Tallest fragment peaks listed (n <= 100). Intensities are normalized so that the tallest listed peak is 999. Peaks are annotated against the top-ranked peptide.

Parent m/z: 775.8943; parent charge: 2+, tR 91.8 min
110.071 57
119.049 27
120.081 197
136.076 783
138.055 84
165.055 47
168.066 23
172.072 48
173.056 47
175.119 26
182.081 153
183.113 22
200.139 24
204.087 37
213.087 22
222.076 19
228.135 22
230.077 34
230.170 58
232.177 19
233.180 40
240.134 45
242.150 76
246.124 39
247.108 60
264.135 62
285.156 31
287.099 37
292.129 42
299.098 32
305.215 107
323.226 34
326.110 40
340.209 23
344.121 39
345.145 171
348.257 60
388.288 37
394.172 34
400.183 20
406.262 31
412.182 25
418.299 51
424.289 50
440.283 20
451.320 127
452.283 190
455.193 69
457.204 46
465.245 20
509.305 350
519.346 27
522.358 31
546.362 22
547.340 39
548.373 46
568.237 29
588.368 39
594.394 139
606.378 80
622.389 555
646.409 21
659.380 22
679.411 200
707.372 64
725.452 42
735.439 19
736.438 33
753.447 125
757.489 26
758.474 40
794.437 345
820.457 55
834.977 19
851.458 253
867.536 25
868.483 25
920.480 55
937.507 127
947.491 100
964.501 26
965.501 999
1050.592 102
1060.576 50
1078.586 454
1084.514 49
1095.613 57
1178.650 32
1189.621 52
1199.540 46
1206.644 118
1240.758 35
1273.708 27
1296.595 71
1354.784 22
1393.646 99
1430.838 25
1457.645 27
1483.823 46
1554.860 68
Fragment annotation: 182.081 -> y1 | 345.145 -> y2 | 452.283 -> b1 | 509.305 -> b2 | 622.389 -> b3 | 679.411 -> b4 | 794.437 -> b5 | 851.458 -> b6 | 965.501 -> b7 | 1078.586 -> b8 | 1206.644 -> b9 | 455.193 -> y3-H2O | 947.491 -> b7-H2O | 1060.576 -> b8-H2O | 1189.621 -> b9-NH3 | 424.289 -> a1 | 594.394 -> a3 | 937.507 -> a7 | 1050.592 -> a8 | 1178.650 -> a9 | 172.072 -> GN internal | 173.056 -> GD internal | 200.139 -> NL-CO internal | 228.135 -> NL internal | 230.077 -> GDG internal | 242.150 -> LQ internal | 264.135 -> QY-CO internal | 285.156 -> GNL internal | 287.099 -> DGN internal | 292.129 -> QY internal | 344.121 -> GDGN internal | 400.183 -> DGNL internal | 120.081 -> immonium F | 136.076 -> immonium Y | 305.215 -> cleaved tag
ID: [TMTpro]-FGIGDGNLQYY
Chance of being right: 0.99
Intensity explained: 69%
Residues whose order the peaks leave open: none

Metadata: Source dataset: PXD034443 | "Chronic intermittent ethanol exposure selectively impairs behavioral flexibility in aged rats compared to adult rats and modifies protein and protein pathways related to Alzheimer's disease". The biological material was derived from Rattus norvegicus. Recorded for this sample: material: hippocampus; time: aged (70 weeks old at start); tmt mix: ethanol gavage and water gavage rats; fraction: 4. Digestion: trypsin. The mass spectrometer was Q Exactive HF.